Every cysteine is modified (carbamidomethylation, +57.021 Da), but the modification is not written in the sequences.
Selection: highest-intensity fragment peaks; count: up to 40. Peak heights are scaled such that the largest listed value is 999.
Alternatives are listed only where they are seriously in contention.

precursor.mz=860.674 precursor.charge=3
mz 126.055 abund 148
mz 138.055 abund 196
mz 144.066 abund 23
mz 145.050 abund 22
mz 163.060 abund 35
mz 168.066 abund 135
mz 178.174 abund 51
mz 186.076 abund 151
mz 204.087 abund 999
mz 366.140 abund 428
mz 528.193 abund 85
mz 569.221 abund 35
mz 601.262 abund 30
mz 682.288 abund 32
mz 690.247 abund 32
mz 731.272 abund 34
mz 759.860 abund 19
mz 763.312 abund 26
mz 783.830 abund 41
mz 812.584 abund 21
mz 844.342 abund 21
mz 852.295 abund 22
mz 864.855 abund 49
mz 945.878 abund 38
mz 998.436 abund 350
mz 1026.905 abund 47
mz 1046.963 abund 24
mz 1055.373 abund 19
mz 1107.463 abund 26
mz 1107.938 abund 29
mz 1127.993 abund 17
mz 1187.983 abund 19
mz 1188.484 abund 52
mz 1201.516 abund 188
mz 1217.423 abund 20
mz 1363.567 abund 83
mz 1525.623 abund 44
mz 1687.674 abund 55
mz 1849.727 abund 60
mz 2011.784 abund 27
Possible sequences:
1. ACGVCEPCQQKANCGECTYCK, probability 45%
Identified fragments: y5++ at 366.14, y5 at 731.27, b20++ at 1217.42, b16 at 1849.73

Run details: Proteins reduced (DTT), alkylated (iodoacetamide), trypsin digested twice, desalted on C18/HLB; intact glycopeptides enriched by Oasis MAX and/or ZIC-HILIC in different orders; some treated with exoglycosidases; LC-MS/MS on Orbitrap Fusion Lumos with stepped collision energy. Experimental condition: organism: Mus musculus; material: brain; treatment: untreated; extract: MAX glycopeptide enrichment. Cleaved with trypsin. Peptides were fragmented with HCD and the spectra were recorded on Orbitrap Fusion Lumos.